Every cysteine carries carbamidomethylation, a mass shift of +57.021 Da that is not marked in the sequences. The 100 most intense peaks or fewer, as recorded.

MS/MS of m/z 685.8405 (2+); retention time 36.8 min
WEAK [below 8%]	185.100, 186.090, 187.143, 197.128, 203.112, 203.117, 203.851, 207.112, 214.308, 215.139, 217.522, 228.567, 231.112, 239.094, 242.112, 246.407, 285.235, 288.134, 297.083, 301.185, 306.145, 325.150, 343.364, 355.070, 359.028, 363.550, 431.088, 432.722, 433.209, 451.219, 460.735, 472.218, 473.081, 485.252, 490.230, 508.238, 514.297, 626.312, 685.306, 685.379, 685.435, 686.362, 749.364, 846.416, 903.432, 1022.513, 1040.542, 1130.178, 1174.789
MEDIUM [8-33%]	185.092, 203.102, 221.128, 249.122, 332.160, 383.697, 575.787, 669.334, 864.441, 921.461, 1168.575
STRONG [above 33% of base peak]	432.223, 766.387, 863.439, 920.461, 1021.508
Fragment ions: 863.44 y7, 920.46 y8, 1021.51 y9, 766.39 y6, 432.22 y7^2+, 1168.58 y10, 332.16 b3-H2O, 669.33 y5, 203.10 b2, 185.09 b2-H2O, 921.46 y8 13C, 221.13 internal-TF-CO, 383.70 y6^2+, 249.12 internal-TF, 864.44 y7 13C, 575.79 y10-H2O^2+, 1022.51 y9 13C, 490.23 b5-H2O, 231.11 internal-TF-H2O, 846.42 y7-NH3, 288.13 internal-FTG-H2O, 749.36 y6-NH3, 306.15 internal-FTG, 508.24 b5, 626.31 y11-H2O^2+, 903.43 y8-NH3, 485.25 y3, 433.21 b4-H2O, 451.22 b4, 432.72 y7^2+ 13C, 460.74 y8^2+
Call: TTFTGPPPSFYR
Confidence: 0.99
Also possible: none found
Mods: none | Theoretical neutral mass: 1369.6667 Da | Share of listed intensity explained: 83% | Cleavages seen: 7 of 11 | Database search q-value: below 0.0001 | From protein: J domain-containing protein (CTHT_0063110, G0SEB0) | Observed mass: 1369.666 Da | Residues whose order the peaks leave open: P8-S9, F10-R12

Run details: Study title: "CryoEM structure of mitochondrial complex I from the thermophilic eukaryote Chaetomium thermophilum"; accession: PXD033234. Taxon: Thermochaetoides thermophila. Mitochondrial complex I was purified from the thermophilic fungus Chaetomium thermophilum for a cryo-EM structure study. A single proteomic run checks the protein composition of the purified complex. Proteins were cut into peptides with trypsin. MS instrument: Orbitrap Fusion Lumos | fragmentation: HCD.